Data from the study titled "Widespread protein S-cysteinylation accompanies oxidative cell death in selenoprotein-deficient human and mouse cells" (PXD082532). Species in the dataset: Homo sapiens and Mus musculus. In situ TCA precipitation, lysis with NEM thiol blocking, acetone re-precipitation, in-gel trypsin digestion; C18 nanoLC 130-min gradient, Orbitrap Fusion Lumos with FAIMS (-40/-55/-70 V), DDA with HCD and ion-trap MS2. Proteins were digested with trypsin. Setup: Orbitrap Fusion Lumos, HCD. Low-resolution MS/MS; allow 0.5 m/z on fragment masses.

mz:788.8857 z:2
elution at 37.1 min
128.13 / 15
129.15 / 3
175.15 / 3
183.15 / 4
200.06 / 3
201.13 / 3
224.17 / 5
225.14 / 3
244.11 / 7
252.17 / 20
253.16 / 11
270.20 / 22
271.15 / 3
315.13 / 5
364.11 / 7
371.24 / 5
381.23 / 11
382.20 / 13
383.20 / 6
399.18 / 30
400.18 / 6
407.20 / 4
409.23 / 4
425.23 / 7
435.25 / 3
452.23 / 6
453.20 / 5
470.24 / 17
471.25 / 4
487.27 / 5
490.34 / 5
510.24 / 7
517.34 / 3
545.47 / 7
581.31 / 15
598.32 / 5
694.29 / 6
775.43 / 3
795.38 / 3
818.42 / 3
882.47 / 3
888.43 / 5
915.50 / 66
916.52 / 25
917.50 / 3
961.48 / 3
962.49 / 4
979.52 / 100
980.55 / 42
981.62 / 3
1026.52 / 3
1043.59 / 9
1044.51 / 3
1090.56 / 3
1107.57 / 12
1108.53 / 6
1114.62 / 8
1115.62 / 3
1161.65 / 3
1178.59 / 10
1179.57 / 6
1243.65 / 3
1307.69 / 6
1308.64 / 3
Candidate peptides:
- [Acetyl]-LNEAQPSTIATSM[Oxidation]R	0.55
Explained peaks:
979.52: y9
980.55: y9 iso1
399.18: b3
270.20: b2
252.17: b2-H2O
470.24: b4
581.31: y5 or b5-NH3
128.13: a1
382.20: b3-NH3
1107.57: y10
381.23: b3-H2O
1178.59: y11
510.24: y4
400.18: b3 iso1
452.23: b4-H2O
694.29: y6
1307.69: y12
1108.53: y10 iso1
1179.57: y11 iso1
490.34: y9++
371.24: a3
598.32: b5
409.23: y3
471.25: b4 iso1
962.49: y9-NH3
882.47: y8
795.38: y7
175.15: y1
1161.65: y11-NH3
961.48: y9-H2O
1090.56: y10-NH3
1308.64: y12 iso1